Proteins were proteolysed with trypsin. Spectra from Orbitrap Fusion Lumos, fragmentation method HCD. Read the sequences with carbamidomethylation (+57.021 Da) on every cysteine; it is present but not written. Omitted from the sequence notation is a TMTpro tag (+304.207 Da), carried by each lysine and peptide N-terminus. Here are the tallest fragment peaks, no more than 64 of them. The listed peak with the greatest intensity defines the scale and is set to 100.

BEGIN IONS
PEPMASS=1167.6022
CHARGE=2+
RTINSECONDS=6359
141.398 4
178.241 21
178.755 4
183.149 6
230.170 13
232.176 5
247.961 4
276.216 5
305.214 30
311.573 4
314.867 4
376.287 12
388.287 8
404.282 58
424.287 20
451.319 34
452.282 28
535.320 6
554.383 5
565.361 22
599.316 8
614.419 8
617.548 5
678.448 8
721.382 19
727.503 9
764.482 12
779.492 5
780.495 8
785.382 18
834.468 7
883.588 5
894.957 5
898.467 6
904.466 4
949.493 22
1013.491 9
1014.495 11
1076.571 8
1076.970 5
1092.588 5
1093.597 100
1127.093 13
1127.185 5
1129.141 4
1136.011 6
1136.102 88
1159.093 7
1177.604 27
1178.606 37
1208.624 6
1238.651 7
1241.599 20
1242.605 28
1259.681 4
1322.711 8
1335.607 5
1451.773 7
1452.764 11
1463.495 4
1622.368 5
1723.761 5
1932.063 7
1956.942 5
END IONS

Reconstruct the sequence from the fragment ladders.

Converting the precursor at m/z 1167.6022 (2+) to neutral mass gives 2333.190 Da.

Take water plus a proton (19.018) as the start and read the y series from the C-terminus:
y1 451.319: +432.301 = K(+304.21)
y2 565.361: +114.042 = N
y3 678.448: +113.087 = L/I
y4 779.492: +101.044 = T
y? 1093.597: +314.105 = a gap (residues unknown)
y? 1208.624: +115.027 = D
Delta (MH+ - last y): 1125.57 = a gap (residues unknown)

The b-ion series, read from the N-terminus, with a start of 1.007 (one proton):
b1 452.282: +451.275 = F with the terminal +304.21
b2 599.316: +147.034 = M(+15.99)
b? 785.382: +186.066 = perhaps W, or A + D, or E + G (order unknown)
b? 898.467: +113.085 = L/I
b? 1013.491: +115.024 = D
b? 1241.599: +228.108 = perhaps D + L/I, or E + V, or M + P (order unknown)

Across the two ladders, b 1013.491 to the complement of y 1208.624: 113.09 = L/I

Result: FM[+15.9949]<gap 186.066>LDLD<gap 314.105>TLNK, incomplete where a mass is shown. I and L are not distinguished.

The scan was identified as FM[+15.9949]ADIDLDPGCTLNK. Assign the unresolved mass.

186.066 Da is AD, whose residues add up to 186.064.
314.105 Da is PGC[+57.0215], whose residues add up to 314.105.
Calculated mass 2333.189 Da; observed 2333.190 Da.

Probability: 0.99
Peak identities:
y7: 1093.597
b8-CH4SO isotope: 1178.606
y1: 451.319
cleaved tag: 305.214
b8 isotope: 1242.605
b1: 452.282
b8-CH4SO: 1177.604
y2: 565.361
b6-CH4SO: 949.493
a1: 424.287
b8: 1241.599
b4-CH4SO: 721.382
b4: 785.382
b6 isotope: 1014.495
b6: 1013.491
y7-NH3: 1076.571
b2: 599.316
y3: 678.448
b5-CH4SO: 834.468
prec-NH3^2+: 1159.093
b5: 898.467
b2-CH4SO: 535.320
y8: 1208.624
y4: 779.492